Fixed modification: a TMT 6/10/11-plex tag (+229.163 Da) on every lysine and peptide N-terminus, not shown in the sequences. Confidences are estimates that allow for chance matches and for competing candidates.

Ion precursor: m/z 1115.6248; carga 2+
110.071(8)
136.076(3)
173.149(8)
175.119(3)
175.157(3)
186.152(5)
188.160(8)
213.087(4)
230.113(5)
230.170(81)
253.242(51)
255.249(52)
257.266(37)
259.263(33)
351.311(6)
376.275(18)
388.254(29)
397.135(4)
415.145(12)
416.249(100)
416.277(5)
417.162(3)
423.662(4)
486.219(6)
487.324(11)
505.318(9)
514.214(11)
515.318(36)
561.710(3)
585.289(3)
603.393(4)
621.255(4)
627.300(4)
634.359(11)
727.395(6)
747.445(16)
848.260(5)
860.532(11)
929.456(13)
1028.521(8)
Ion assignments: 376.28 -> y(1)+, 505.32 -> y(2)+, 634.36 -> y(3)+, 747.45 -> y(4)+, 860.53 -> y(5)+, 416.25 -> b(1)+, 515.32 -> b(2)+, 727.40 -> b(4)+, 929.46 -> b(6)+, 1028.52 -> b(7)+, 388.25 -> a(1)+, 487.32 -> a(2)+, 213.09 -> int(PD), 230.11 -> int(TQ), 415.15 -> int(PDSD), 417.16 -> int(DSDV), 514.21 -> int(PDSDV), 627.30 -> int(PDSDVI), 230.17 -> intact tag
Top hit: WVPDSDVITQILEEK
Match confidence: 99%
Chemical formula: C96[13C]8H166N20[15N]2O31
Theoretical neutral mass: 2229.2298 Da
Precursor error: +2.3 ppm
Share of listed intensity explained: 60%
Bond coverage: 10 of 14
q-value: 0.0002
Taxon: Pisum sativum

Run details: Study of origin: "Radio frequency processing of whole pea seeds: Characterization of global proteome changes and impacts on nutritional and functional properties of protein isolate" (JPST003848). The sample was obtained from Lathyrus oleraceus subsp. oleraceus. Sample details: material: seed protein isolate. Protease for the digest: trypsin. MS/MS acquired on Q Exactive.